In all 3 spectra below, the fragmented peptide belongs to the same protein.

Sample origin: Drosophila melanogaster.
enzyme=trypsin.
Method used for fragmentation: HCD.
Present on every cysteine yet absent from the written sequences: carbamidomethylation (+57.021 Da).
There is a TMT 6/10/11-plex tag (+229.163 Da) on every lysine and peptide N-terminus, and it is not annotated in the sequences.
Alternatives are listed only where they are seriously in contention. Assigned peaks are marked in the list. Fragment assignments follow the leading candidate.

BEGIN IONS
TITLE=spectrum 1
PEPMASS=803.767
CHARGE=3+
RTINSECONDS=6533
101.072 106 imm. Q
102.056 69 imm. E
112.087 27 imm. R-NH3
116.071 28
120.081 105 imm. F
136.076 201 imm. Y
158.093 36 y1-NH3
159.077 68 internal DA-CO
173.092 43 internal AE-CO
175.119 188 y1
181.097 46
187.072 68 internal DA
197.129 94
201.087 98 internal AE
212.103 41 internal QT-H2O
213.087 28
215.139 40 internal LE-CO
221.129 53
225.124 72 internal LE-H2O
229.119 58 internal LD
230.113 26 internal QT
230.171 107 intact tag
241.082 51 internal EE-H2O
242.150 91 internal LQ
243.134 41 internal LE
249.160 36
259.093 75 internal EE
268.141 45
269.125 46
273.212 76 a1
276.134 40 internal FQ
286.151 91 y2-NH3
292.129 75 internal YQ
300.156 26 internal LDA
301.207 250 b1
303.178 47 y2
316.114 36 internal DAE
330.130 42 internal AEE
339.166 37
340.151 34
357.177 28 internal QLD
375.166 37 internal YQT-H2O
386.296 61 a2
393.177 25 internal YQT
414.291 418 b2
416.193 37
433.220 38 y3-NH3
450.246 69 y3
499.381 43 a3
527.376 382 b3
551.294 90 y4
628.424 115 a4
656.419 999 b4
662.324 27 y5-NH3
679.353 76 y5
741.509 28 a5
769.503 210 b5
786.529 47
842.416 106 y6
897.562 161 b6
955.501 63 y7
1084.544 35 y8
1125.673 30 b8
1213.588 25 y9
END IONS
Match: ALLELQLDAEELYQTFQR (high, 99%)

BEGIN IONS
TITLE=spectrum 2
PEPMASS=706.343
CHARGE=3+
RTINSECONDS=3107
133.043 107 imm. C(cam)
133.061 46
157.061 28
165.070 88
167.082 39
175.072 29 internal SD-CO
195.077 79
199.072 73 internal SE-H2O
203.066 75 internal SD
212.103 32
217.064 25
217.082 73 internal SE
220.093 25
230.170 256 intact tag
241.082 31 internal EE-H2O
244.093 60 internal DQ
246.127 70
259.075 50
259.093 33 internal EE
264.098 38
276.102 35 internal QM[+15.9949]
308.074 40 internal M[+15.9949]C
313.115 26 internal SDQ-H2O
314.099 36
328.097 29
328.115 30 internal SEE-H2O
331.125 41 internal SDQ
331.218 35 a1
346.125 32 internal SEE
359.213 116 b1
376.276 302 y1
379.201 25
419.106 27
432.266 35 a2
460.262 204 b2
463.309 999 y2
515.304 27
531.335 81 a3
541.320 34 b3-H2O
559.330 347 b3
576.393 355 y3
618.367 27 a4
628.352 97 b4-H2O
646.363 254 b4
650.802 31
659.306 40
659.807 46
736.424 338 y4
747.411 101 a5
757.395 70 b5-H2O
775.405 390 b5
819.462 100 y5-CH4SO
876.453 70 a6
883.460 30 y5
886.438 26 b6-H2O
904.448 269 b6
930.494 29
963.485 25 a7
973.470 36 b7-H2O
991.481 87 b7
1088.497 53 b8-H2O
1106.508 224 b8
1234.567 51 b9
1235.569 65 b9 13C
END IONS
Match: ETVSEESDQM[+15.9949]CLSK (high, 99%)

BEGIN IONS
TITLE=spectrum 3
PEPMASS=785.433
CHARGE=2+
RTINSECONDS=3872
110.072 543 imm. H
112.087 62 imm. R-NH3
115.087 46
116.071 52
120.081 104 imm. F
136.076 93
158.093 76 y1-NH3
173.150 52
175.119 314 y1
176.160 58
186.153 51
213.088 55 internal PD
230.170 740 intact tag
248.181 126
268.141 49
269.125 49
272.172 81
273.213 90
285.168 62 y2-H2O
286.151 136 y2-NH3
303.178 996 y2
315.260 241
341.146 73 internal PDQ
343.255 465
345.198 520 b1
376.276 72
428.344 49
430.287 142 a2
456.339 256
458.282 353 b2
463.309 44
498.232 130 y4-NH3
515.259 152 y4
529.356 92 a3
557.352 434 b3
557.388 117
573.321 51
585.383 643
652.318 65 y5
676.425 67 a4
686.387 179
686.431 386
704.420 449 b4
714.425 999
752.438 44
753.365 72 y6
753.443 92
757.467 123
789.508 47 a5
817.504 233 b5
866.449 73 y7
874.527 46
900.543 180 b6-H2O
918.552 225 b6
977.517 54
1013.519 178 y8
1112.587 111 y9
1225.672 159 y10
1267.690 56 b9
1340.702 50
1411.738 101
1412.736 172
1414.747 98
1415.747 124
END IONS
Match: DLVFITHPDQR (high, 99%)

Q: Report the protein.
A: Eukaryotic translation elongation factor 2 (eEF2, P13060).

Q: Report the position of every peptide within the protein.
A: DLVFITHPDQR (85-95), ALLELQLDAEELYQTFQR (167-184), ETVSEESDQMCLSK (567-580).

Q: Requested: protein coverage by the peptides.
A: That is 43 of 844 residues, so 5%.